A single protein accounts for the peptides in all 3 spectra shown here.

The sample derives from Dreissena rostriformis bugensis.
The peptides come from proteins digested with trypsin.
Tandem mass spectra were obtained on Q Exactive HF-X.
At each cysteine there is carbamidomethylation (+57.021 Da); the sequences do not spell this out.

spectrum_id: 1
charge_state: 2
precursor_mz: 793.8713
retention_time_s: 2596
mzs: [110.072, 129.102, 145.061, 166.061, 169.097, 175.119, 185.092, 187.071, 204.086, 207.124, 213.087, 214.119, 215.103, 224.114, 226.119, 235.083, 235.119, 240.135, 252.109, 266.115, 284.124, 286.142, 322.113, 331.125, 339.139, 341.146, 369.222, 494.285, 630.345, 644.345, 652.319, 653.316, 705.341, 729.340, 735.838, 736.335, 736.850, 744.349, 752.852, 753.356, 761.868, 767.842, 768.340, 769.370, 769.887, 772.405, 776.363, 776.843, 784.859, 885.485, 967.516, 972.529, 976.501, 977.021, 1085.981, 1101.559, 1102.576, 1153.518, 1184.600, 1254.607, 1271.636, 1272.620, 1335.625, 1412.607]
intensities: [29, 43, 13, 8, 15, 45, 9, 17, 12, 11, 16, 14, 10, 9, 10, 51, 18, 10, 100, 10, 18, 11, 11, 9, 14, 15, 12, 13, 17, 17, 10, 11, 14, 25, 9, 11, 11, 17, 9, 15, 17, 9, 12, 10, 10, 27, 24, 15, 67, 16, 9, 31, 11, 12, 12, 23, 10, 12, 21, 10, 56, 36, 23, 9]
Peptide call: NHSM(+15.99)ESLQQNVQR (prob. 0.99)
Interpreted peaks:
mz,ion
110.072,Imm-H
175.119,y1
214.119,internal-NV
224.114,a2
235.083,b2-NH3
252.109,b2
322.113,b3-NH3
339.139,b3
644.345,y5
736.850,y12++
761.868,parent-CH4SO++
772.405,y6
784.859,parent-H2O++
885.485,y7
972.529,y8
1101.559,y9
1184.600,y10-CH4SO
1271.636,y11-CH4SO
1335.625,y11
1412.607,b12

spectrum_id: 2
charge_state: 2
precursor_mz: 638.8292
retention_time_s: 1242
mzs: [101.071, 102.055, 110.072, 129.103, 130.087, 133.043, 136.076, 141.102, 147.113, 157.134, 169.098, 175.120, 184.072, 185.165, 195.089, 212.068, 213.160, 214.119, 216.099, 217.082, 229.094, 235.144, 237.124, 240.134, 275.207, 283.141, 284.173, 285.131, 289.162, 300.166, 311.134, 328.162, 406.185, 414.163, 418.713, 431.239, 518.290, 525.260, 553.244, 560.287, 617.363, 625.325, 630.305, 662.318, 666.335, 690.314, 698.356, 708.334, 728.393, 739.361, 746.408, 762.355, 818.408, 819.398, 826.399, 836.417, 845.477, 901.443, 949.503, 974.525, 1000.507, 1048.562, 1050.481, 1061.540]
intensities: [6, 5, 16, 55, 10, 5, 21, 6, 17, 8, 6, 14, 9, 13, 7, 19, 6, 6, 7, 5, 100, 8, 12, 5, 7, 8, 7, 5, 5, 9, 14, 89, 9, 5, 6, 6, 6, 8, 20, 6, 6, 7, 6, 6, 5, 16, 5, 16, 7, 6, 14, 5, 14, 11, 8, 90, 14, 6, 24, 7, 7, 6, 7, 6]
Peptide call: NNVIPNGHFHK (prob. 0.99)
Interpreted peaks:
mz,ion
110.072,Imm-H
129.103,y1-H2O
130.087,y1-NH3
147.113,y1
185.165,internal-VI-CO
195.089,internal-GH
212.068,b2-NH3
213.160,internal-VI
214.119,internal-NV
229.094,b2
284.173,y2
300.166,a3
311.134,b3-NH3
328.162,b3
406.185,internal-PNGH
418.713,y7++
431.239,y3
625.325,y5
690.314,internal-PNGHFH
739.361,y6
819.398,y7-NH3
836.417,y7
949.503,y8
1048.562,y9

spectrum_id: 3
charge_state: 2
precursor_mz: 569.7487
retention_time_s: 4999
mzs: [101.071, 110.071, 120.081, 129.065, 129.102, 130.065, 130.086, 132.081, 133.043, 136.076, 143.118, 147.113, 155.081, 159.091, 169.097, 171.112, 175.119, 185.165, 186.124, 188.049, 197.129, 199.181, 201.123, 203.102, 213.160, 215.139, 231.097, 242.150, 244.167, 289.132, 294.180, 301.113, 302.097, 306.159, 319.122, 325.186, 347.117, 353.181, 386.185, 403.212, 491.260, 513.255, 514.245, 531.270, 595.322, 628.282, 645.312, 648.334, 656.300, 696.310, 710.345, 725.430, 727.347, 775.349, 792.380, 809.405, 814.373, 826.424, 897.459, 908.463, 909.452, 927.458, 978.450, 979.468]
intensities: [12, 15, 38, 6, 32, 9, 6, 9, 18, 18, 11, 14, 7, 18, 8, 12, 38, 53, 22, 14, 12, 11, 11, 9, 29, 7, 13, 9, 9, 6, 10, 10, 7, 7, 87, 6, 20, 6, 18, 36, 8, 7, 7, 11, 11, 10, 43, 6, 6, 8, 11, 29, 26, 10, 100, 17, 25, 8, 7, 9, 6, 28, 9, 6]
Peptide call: CWFNQPMR (prob. 0.99)
Interpreted peaks:
mz,ion
101.071,Imm-Q
120.081,Imm-F
133.043,a1
159.091,Imm-W
175.119,y1
289.132,y2-NH3
306.159,y2
319.122,a2
347.117,b2
386.185,y3-NH3
403.212,y3
514.245,y4-NH3
531.270,y4
628.282,y5-NH3
645.312,y5
775.349,y6-NH3
792.380,y6

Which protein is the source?
60S ribosomal protein L13 (DPMN_177720, A0A9D4IKG3, Dreissena polymorpha).

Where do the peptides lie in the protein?
NNVIPNGHFHK (6-16), CWFNQPMR (24-31), NHSMESLQQNVQR (104-116).

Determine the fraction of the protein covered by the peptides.
32 of the 219 residues, or 15%.